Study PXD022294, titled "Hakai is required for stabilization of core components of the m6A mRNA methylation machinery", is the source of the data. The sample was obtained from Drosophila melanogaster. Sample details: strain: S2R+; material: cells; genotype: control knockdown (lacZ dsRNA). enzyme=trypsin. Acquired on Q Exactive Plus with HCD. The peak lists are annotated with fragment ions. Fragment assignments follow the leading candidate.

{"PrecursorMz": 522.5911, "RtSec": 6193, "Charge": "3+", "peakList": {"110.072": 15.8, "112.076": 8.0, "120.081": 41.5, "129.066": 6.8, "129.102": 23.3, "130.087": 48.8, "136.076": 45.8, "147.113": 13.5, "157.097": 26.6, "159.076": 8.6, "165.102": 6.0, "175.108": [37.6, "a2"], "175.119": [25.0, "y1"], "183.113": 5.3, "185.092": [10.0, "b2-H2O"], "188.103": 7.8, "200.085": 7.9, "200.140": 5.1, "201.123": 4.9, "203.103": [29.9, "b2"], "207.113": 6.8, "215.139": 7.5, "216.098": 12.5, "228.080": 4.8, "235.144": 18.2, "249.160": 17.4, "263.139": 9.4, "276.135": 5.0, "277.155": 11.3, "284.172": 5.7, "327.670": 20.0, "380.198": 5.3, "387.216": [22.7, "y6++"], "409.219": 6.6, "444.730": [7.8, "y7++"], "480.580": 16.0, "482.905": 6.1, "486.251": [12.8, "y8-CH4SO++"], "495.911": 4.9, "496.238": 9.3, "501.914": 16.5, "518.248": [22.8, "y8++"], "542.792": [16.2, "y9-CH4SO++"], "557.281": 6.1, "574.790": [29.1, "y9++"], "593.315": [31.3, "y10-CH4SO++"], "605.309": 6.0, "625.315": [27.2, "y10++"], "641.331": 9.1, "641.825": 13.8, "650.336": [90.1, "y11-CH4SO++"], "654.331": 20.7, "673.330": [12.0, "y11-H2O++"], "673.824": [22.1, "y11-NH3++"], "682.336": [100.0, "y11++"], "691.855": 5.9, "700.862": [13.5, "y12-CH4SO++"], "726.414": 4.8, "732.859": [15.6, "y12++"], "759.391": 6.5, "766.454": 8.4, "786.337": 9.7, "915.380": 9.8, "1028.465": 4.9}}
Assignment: TTNTLM[+15.9949]DLEERAR (0.99)
Mods: oxidation on M6 | Formula: C62H108N20O25S | Monoisotopic mass: 1564.7515 Da | Intensity explained: 48% | Cleavages seen: 8 of 12 | Protein match: Aluminum tubes, isoform G (alt, Q960Y8) | Species: Drosophila melanogaster | Precursor neutral mass: 1564.751 Da